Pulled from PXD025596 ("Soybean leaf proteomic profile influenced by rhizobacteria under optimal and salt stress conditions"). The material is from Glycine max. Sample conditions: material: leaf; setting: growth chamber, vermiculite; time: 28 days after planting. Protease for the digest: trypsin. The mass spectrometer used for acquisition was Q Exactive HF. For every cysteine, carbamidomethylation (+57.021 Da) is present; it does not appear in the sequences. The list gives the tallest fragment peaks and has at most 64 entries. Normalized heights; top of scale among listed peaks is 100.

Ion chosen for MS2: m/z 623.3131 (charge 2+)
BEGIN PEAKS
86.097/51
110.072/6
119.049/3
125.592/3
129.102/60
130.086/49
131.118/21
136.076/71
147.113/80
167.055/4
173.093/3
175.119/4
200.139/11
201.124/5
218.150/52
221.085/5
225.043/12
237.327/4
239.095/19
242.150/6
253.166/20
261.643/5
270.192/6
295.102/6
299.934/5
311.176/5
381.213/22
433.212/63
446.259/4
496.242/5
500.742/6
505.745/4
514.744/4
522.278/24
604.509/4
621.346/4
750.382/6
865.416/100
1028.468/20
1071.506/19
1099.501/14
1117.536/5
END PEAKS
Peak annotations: {"y1": 147.113, "y2": 218.150, "y3": 381.213, "y4": 496.242, "b2": 270.192, "b4": 522.278, "b5": 621.346, "b5 2+": 311.176, "b6": 750.382, "b7": 865.416, "b7 2+": 433.212, "b8": 1028.468, "b8 2+": 514.744, "y1-H2O": 129.102, "y1-NH3": 130.086, "y2-H2O": 200.139, "y2-NH3": 201.124, "b2-NH3": 253.166, "Imm-L/I": 86.097, "Imm-H": 110.072, "Imm-Y": 136.076}
Match: LRHDVEDYAK
Estimated probability: 99%
Chemical formula: C54H84N16O18 | Explained intensity: 81% | Bond coverage: 7 of 9 | Species: Glycine max | Observed mass: 1244.612 Da | Order not fixed by the main ion series: L1-R2, H3-D4